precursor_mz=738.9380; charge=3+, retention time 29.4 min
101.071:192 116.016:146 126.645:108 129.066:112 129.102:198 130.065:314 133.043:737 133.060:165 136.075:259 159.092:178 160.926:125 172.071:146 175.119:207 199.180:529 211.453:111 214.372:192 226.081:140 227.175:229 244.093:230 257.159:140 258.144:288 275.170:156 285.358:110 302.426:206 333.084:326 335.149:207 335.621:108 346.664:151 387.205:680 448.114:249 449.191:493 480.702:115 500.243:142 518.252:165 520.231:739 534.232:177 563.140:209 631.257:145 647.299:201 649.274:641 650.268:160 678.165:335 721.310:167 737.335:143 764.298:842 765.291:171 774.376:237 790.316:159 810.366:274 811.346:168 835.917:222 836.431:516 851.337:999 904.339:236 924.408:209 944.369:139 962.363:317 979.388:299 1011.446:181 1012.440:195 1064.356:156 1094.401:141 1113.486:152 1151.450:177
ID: LLC(cam)N(deam)GDN(deam)DC(cam)GDQSDEANC(cam)R
Chance of being right: 90%
Formula: C81H127N27O40S3; Calculated mass: 2213.7896 Da; Error: +1.2 ppm; Explained intensity: 53%; Bonds covered: 13 of 18; Taxon: Homo sapiens; Observed mass: 2213.792 Da
Peak labels:
* 101.071 = imm. Q
* 133.043 = imm. C(cam)
* 175.119 = y1
* 199.180 = a2
* 227.175 = b2
* 244.093 = internal DQ
* 333.084 = internal C(cam)N(deam)G
* 335.149 = y2
* 387.205 = b3
* 448.114 = internal C(cam)N(deam)GD
* 449.191 = y3
* 520.231 = y4
* 631.257 = y5-H2O
* 649.274 = y5
* 764.298 = y6
* 851.337 = y7
* 904.339 = b8
* 962.363 = y8-NH3
* 979.388 = y8
* 1064.356 = b9
* 1094.401 = y9
* 1151.450 = y10

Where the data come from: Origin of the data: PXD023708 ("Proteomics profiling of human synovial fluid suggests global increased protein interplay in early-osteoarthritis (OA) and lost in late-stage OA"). The origin of the sample is Homo sapiens. Recorded for this sample: material: synovial fluid; clinical group: knee osteoarthritis. Enzyme used for proteolysis: trypsin. Setup: Q Exactive HF-X, HCD.